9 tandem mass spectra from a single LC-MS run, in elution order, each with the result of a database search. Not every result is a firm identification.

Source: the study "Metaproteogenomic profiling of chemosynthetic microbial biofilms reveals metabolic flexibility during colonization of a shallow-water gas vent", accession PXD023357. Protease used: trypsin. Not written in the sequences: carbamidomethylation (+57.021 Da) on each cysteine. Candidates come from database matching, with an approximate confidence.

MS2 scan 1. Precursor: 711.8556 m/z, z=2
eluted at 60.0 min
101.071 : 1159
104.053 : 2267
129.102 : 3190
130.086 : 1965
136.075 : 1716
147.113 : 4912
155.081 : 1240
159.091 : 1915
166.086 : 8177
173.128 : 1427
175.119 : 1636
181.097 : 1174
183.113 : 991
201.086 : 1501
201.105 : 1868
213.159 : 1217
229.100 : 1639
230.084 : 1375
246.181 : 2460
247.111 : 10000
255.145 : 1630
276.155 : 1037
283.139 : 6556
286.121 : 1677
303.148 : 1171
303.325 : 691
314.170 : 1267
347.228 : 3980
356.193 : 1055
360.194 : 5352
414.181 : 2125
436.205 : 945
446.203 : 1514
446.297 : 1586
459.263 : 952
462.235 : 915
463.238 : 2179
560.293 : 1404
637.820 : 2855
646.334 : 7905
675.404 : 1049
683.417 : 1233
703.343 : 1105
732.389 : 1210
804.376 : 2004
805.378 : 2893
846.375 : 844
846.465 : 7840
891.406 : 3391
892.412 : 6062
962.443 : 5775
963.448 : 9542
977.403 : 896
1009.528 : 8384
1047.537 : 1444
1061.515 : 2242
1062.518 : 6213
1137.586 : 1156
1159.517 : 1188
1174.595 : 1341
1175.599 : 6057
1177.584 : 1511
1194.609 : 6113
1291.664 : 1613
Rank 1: MPGQYGNTQVTVK
Match confidence: confident, 99%
Monoisotopic mass: 1421.6973 Da | Precursor mass error: -0.5 ppm | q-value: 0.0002 | Order not fixed by the main ion series: G6-N7, T8-Q9
Peaks accounted for:
y9: 1009.528
y12(2+): 646.334
y8: 846.465
internal-PGQ: 283.139
y11: 1194.609
y1: 147.113
y3: 347.228
y1-H2O: 129.102
y12-NH3(2+): 637.820
y2: 246.181
imm M: 104.053
b4: 414.181
y1-NH3: 130.086
a2: 201.105
imm Y: 136.075
b3: 286.121
b2: 229.100
y12: 1291.664
y4: 446.297
internal-PGQY: 446.203
y11-NH3: 1177.584
y10-H2O(2+): 560.293
b11-H2O: 1159.517
imm Q: 101.071
y10: 1137.586
parent-NH3(2+): 703.343
y6: 675.404
b9: 977.403

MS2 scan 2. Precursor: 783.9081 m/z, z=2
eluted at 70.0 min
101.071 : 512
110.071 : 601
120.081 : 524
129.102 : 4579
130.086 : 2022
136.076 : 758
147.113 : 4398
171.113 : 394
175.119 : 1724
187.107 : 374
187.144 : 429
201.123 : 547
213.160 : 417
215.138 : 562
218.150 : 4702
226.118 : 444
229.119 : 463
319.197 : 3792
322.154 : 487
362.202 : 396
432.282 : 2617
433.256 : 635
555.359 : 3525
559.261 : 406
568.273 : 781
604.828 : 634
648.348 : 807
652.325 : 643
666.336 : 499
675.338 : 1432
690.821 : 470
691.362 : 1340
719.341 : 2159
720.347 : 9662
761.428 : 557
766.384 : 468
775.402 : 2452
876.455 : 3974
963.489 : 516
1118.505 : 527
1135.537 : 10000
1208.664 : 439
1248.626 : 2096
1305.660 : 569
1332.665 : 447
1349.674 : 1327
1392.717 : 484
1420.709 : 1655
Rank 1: RYITNLDSGDITAK
Match confidence: confident, 99%
Monoisotopic mass: 1565.8049 Da | Precursor mass error: -2.1 ppm | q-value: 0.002 | Order not fixed by the main ion series: R1-I3, T4-N5, G9-D10
Peaks accounted for:
b10: 1135.537
y2: 218.150
y1-H2O: 129.102
y1: 147.113
b7: 876.455
y3: 319.197
y4: 432.282
parent-NH3(2+): 775.402
b11: 1248.626
y1-NH3: 130.086
b13: 1420.709
b12(2+): 675.338
y7: 691.362
b12: 1349.674
b5: 648.348
b10(2+): 568.273
imm Y: 136.076
b3: 433.256
internal-IT: 215.138
b6: 761.428
y2-NH3: 201.123
b10-NH3: 1118.505
b8: 963.489
b12-H2O(2+): 666.336
a13: 1392.717
internal-LD: 229.119
internal-IT-CO: 187.144
b10-H2O(2+): 559.261

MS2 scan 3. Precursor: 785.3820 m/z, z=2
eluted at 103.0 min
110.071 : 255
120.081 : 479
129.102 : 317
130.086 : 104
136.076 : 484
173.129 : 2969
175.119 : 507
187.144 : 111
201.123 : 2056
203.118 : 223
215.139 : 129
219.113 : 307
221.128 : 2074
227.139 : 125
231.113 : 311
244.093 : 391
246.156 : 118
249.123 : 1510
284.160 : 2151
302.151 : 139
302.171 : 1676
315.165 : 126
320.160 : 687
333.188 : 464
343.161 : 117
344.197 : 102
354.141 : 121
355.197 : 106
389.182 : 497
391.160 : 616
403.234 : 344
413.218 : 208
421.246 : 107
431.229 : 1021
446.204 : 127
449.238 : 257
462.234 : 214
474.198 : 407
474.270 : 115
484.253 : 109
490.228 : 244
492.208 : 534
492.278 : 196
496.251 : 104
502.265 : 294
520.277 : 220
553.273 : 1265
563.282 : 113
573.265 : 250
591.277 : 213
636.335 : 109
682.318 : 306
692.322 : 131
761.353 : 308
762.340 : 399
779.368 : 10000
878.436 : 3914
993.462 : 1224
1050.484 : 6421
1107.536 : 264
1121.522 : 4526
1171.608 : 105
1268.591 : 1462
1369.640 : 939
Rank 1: SLTFAGDVPEGYSAR
Match confidence: confident, 99%
Monoisotopic mass: 1568.7471 Da | Precursor mass error: +1.5 ppm | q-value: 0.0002 | Order not fixed by the main ion series: S1-L2
Peaks accounted for:
y7: 779.368
y10: 1050.484
y11: 1121.522
y8: 878.436
a2: 173.129
b3-H2O: 284.160
internal-TF-CO: 221.128
b2: 201.123
b3: 302.171
internal-TF: 249.123
y12: 1268.591
y5: 553.273
y9: 993.462
b4-H2O: 431.229
y13: 1369.640
internal-TFA: 320.160
internal-FAGD: 391.160
y1: 175.119
imm Y: 136.076
imm F: 120.081
y3: 333.188
y7-NH3: 762.340
internal-AGD: 244.093
internal-TF-H2O: 231.113
y7-H2O: 761.353
internal-FA: 219.113
y6: 682.318
b5-H2O: 502.265
b4: 449.238
b5: 520.277
a5: 492.278
internal-TFA-H2O: 302.151
b7: 692.322
internal-LT: 215.139
y2: 246.156
internal-AGDV: 343.161
internal-LT-CO: 187.144
a4: 421.246
y4: 496.251

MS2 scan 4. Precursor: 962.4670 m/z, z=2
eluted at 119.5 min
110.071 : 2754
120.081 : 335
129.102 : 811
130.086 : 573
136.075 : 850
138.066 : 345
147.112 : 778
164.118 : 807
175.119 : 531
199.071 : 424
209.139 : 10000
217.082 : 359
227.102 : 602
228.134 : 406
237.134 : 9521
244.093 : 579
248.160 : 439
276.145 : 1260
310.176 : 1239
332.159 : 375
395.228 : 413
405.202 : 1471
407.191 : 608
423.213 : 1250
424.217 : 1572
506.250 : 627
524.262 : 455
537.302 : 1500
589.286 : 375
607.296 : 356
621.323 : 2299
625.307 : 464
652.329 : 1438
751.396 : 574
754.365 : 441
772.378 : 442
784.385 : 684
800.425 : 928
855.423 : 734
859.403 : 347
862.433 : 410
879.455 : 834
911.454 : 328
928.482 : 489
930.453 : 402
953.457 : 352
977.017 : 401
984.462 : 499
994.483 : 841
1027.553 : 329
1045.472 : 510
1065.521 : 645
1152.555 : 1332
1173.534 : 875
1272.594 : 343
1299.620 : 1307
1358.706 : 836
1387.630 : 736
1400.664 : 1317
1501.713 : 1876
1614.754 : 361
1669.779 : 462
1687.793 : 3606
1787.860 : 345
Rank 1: HVWTTFSADQVDLNYK
Match confidence: confident, 99%
Monoisotopic mass: 1922.9163 Da | Precursor mass error: +1.6 ppm | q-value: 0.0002 | Order not fixed by the main ion series: H1-V2
Peaks accounted for:
a2: 209.139
b2: 237.134
y14: 1687.793
imm H: 110.071
y13: 1501.713
y3: 424.217
y4: 537.302
b3-H2O: 405.202
y5: 652.329
y10: 1152.555
y12: 1400.664
y11: 1299.620
b3: 423.213
y2: 310.176
b10: 1173.534
imm Y: 136.075
y8: 994.483
y7: 879.455
y1-H2O: 129.102
y1: 147.112
b12: 1387.630
y9: 1065.521
b4-H2O: 506.250
y3-NH3: 407.191
internal-DQ: 244.093
y6: 751.396
y1-NH3: 130.086
b9: 1045.472
b5: 625.307
y14-H2O: 1669.779
b4: 524.262
b6: 772.378
b6-H2O: 754.365
y7-NH3: 862.433
internal-QV: 228.134
b8: 930.453
b14: 1614.754
b5-H2O: 607.296
parent-H2O(2+): 953.457
b7: 859.403
b11: 1272.594
imm F: 120.081

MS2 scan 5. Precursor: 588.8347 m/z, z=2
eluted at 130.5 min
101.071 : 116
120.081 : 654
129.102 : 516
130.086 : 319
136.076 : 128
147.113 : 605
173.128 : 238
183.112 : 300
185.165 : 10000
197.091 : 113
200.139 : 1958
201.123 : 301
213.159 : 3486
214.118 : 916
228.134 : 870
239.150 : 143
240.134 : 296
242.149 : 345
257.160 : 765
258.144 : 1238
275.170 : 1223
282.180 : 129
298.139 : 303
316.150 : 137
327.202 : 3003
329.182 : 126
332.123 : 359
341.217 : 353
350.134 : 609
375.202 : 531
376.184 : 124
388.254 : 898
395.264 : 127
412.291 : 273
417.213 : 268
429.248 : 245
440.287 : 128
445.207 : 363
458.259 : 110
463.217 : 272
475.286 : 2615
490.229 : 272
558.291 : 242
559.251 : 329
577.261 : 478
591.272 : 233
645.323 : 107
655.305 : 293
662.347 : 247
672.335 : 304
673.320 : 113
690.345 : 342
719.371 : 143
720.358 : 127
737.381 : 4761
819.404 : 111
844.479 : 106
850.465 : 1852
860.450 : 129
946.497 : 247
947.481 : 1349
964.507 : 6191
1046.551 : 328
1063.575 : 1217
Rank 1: IVNLFDSLQK
Match confidence: possible, 50%
Not ruled out: IVNIFDSLQK - possible, 50%
The I/L forms fit the peaks equally well.
Peaks accounted for (first sequence):
a2: 185.165
y8: 964.507
y6: 737.381
b2: 213.159
b3: 327.202
y4: 475.286
internal-NL-CO: 200.139
y7: 850.465
y8-NH3: 947.481
y2-NH3: 258.144
y2: 275.170
y9: 1063.575
internal-VN: 214.118
y3: 388.254
internal-NL: 228.134
y2-H2O: 257.160
imm F: 120.081
internal-FDS: 350.134
y1: 147.113
internal-NLF: 375.202
y1-H2O: 129.102
internal-FDS-H2O: 332.123
internal-LQ: 242.149
y9-NH3: 1046.551
y1-NH3: 130.086
internal-DSL-H2O: 298.139
internal-SL: 201.123
internal-SL-H2O: 183.112
a4: 412.291
internal-LFDS: 463.217
internal-NLFD: 490.229
y8-H2O: 946.497
internal-SL-CO: 173.128
y6-H2O: 719.371
internal-DSL: 316.150
b4: 440.287
y6-NH3: 720.358
internal-SLQ: 329.182
internal-LFD: 376.184
imm Q: 101.071
y4-NH3: 458.259

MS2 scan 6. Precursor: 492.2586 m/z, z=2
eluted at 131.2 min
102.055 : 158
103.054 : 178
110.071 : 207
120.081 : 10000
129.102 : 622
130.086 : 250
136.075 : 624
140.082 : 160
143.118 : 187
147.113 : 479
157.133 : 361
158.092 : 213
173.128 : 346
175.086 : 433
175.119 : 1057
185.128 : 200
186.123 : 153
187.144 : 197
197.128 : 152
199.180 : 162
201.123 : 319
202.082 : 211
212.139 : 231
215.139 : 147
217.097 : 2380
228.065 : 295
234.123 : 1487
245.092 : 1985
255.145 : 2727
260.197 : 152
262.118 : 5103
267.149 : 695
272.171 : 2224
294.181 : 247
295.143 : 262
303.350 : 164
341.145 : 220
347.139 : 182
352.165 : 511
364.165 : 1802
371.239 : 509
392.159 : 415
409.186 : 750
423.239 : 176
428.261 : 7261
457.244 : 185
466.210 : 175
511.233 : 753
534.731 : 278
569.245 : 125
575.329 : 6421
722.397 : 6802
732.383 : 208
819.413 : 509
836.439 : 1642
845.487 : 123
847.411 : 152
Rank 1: FNFFGVPR
Match confidence: confident, 99%
Monoisotopic mass: 982.5025 Da | Precursor mass error: +0.2 ppm | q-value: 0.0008 | Order not fixed by the main ion series: none
Peaks accounted for:
imm F: 120.081
y4: 428.261
y6: 722.397
y5: 575.329
b2: 262.118
y2-NH3: 255.145
y2: 272.171
b2-NH3: 245.092
y7: 836.439
a2: 234.123
y1: 175.119
b3: 409.186
internal-FF-CO: 267.149
internal-FFG: 352.165
y3: 371.239
y7-NH3: 819.413
b3-NH3: 392.159
internal-FF: 295.143
y1-NH3: 158.092
internal-NFFG: 466.210
internal-VP: 197.128

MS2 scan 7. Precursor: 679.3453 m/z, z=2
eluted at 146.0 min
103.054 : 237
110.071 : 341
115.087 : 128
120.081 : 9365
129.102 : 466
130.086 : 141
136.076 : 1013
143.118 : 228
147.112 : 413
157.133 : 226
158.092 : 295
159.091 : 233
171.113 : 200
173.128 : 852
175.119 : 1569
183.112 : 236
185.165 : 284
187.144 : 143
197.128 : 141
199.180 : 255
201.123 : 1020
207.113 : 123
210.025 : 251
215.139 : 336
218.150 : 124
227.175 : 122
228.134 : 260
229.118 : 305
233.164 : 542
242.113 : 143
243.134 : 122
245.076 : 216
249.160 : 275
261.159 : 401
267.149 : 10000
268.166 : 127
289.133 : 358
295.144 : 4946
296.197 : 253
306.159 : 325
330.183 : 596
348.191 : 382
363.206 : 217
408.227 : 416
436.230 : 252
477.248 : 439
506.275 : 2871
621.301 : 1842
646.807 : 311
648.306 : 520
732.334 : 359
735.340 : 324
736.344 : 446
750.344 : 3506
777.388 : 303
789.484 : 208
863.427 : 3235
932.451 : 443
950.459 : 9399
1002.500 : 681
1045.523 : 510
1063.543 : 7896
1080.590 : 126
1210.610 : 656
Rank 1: FFLSLEDSLMR
Match confidence: confident, 99%
Monoisotopic mass: 1356.6748 Da | Precursor mass error: +0.9 ppm | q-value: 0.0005 | Order not fixed by the main ion series: S8-L9
Peaks accounted for:
a2: 267.149
y8: 950.459
imm F: 120.081
y9: 1063.543
b2: 295.144
y6: 750.344
y7: 863.427
y4: 506.275
y5: 621.301
y1: 175.119
internal-LS: 201.123
internal-LS-CO: 173.128
y10: 1210.610
internal-FLS-H2O: 330.183
internal-FL-CO: 233.164
y9-H2O: 1045.523
y8-H2O: 932.451
b4-H2O: 477.248
b3: 408.227
internal-FL: 261.159
internal-FLS: 348.191
y6-H2O: 732.334
y2-NH3: 289.133
internal-LE-CO: 215.139
y2: 306.159
y1-NH3: 158.092
internal-LS-H2O: 183.112
internal-ED: 245.076
internal-LE: 243.134

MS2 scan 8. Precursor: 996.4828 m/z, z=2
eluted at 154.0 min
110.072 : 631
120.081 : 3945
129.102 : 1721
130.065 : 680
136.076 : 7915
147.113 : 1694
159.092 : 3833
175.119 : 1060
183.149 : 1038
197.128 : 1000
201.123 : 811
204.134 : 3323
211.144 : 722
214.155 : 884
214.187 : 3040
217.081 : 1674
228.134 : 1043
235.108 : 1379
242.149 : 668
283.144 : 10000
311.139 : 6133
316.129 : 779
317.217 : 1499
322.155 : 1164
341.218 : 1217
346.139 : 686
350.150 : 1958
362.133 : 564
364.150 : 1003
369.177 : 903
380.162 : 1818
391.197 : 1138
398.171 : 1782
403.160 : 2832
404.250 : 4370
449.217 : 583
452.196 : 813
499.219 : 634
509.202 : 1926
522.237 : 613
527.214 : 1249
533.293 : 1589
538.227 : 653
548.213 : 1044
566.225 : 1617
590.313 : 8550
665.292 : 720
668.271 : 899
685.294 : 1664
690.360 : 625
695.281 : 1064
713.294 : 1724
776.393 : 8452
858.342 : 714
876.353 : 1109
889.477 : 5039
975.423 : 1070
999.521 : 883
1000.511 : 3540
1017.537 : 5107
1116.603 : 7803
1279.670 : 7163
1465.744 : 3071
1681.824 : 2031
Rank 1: YFSEWYVQLWGESLGK
Match confidence: confident, 99%
Monoisotopic mass: 1990.9465 Da | Precursor mass error: +2.3 ppm | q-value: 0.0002 | Order not fixed by the main ion series: Y1-F2
Peaks accounted for:
a2: 283.144
y6: 590.313
y7: 776.393
imm Y: 136.076
y10: 1116.603
y11: 1279.670
b2: 311.139
y9: 1017.537
y8: 889.477
y4: 404.250
imm F: 120.081
imm W: 159.092
y9-NH3: 1000.511
y2: 204.134
y12: 1465.744
internal-SEW: 403.160
y14: 1681.824
internal-WY: 350.150
b4-H2O: 509.202
b3-H2O: 380.162
b3: 398.171
b5: 713.294
y1-H2O: 129.102
y1: 147.113
internal-SE: 217.081
a5: 685.294
internal-SEWY: 566.225
y5: 533.293
y3: 317.217
internal-FS: 235.108
b4: 527.214
internal-VQL: 341.218
internal-WY-CO: 322.155
internal-YVQ: 391.197
b6: 876.353
b7: 975.423
b5-H2O: 695.281
internal-VQ: 228.134
internal-FSE: 364.150
internal-QL-CO: 214.155
y9-H2O: 999.521
internal-SL: 201.123
internal-EW: 316.129
b6-H2O: 858.342
internal-FSE-H2O: 346.139
internal-QL: 242.149
a4: 499.219
internal-WYV: 449.217

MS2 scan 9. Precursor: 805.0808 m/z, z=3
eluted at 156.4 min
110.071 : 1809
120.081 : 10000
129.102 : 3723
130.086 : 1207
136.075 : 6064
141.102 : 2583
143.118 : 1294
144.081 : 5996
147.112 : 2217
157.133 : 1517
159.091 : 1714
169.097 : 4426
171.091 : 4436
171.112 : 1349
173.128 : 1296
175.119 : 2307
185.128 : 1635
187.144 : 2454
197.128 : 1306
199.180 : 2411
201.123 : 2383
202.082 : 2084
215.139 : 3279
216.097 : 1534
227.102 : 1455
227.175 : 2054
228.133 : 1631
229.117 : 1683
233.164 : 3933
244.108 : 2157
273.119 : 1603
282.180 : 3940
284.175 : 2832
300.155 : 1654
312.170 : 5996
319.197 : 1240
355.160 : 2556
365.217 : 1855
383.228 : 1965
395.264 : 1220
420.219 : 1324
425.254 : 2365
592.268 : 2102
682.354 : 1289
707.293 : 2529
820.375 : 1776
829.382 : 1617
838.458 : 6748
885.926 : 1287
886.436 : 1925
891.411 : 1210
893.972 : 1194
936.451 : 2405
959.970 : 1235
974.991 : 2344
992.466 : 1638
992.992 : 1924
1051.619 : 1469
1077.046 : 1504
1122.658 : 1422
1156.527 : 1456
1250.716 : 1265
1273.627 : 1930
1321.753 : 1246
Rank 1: FLPALTITASEIDEGFERFEK
Match confidence: probable, 90%
Monoisotopic mass: 2412.2213 Da | Precursor mass error: -0.3 ppm | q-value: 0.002 | Order not fixed by the main ion series: F1-L2, P3-A4, T8-I12, D13-E20
Peaks accounted for:
imm F: 120.081
a2: 233.164
y1-H2O: 129.102
y16(2+): 936.451
y1: 147.112
y15(2+) iso1: 886.436
y17(2+): 992.992
y14-H2O(2+): 820.375
y14(2+): 829.382
y19(2+): 1077.046
y9: 1156.527
y15(2+): 885.926
y1-NH3: 130.086